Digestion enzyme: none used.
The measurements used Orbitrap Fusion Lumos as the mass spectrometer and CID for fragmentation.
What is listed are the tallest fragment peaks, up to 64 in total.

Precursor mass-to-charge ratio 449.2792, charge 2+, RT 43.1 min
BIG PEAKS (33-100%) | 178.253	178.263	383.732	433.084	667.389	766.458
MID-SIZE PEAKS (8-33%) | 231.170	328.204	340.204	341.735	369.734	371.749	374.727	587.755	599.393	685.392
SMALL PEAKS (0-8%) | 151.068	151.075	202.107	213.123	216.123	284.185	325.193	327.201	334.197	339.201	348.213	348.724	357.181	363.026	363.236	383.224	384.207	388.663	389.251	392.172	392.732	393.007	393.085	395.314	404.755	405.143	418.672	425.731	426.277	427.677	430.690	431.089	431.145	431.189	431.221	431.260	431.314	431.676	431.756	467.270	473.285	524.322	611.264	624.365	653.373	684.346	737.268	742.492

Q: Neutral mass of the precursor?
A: 896.544 Da; that is (m/z − 1.00728) times 2.

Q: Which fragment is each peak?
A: 231.170 y2 +VL | 467.270 b5 | 667.389 b7 +SI | 334.197 b7++ | 766.458 b8 +V | 383.732 b8++ | 404.755 y8-H2O++ | 374.727 b8-H2O++

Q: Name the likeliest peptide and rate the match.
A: APRAASIVL - secure